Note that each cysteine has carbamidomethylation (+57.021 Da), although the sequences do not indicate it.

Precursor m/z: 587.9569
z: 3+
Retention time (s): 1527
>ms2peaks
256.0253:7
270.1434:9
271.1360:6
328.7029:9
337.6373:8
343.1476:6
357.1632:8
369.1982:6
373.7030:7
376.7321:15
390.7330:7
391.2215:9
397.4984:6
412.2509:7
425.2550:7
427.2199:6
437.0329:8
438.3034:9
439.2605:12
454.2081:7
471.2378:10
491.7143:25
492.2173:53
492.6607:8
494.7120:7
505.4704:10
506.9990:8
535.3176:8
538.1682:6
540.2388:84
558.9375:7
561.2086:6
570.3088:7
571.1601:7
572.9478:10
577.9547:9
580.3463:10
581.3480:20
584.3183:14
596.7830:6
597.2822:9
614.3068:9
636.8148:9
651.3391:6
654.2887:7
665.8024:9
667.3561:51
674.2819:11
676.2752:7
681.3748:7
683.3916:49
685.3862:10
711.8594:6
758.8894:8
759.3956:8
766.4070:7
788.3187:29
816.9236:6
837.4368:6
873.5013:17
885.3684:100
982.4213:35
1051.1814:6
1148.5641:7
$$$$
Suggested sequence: MNKPVLPPPGGPDDGDR
Estimated confidence: 99%
Could also be: none close
Theoretical neutral mass: 1760.8516 Da | Error: -1.5 ppm | Share of listed intensity explained: 47% | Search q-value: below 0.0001 | Protein match: DNA topoisomerase 4 subunit A (parC, O54478) | Protein positions: 1-17 | Organism: Caulobacter vibrioides | Neutral mass: 1760.849 Da
Ions assigned:
m/z 885.3684: y9
m/z 540.2388: y11^2
m/z 683.3916: b6
m/z 982.4213: y10
m/z 788.3187: y8
m/z 491.7143: y10^2
m/z 584.3183: b12-18^2
m/z 674.2819: y6
m/z 471.2378: b4
m/z 597.2822: y12^2 13C
m/z 337.6373: y6^2
m/z 759.3956: y15^2 13C
m/z 758.8894: y15^2
m/z 357.1632: b3-17
m/z 570.3088: b5
m/z 454.2081: b4-17
m/z 596.7830: y12^2

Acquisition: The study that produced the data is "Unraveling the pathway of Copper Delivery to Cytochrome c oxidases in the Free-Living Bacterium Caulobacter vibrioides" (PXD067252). The material is from Caulobacter vibrioides NA1000. The digesting enzyme was trypsin. Acquisition instrument: timsTOF Pro.